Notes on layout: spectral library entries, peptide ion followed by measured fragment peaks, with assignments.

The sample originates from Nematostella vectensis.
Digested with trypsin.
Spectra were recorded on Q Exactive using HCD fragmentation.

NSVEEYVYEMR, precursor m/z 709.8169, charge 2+
97.934 4
102.055 4 imm E
104.053 7 imm M
115.050 4
120.081 6
124.277 3
129.066 4
129.103 12
130.086 3
136.076 10 imm Y
147.113 3
157.061 14
159.113 14 internal-SV-28
169.097 2 internal-SV-18
174.087 35 a2
175.119 21 y1
184.072 15 b2-18
185.055 3 b2-17
185.165 30
187.108 7 internal-SV
201.123 8 internal-VE-28
202.082 53 b2
209.140 6
210.025 2
213.160 7
224.103 9
229.118 12 internal-VE
241.082 3 internal-EE-18
245.076 4
255.145 11
256.130 8
259.092 9 internal-EE
265.129 11
266.112 6
273.156 8 a3
283.140 43 b3-18
284.122 14 b3-17
293.114 2 internal-EY
301.150 51 b3
306.159 40 y2
355.122 2
358.162 4 internal-VEE
413.165 3 b4-17
430.193 10 b4
435.201 13 y3
450.739 4
581.243 3 y4-17
598.265 49 y4
606.360 6
697.333 37 y5
860.395 61 y6
875.459 15
892.464 3
900.463 7
918.493 2
958.421 6
971.431 6 y7-18
989.438 53 y7
1041.379 3
1100.468 16 y8-18
1118.481 100 y8
1217.551 28 y9
1305.580 2
1314.575 6
Posterior probability: 99%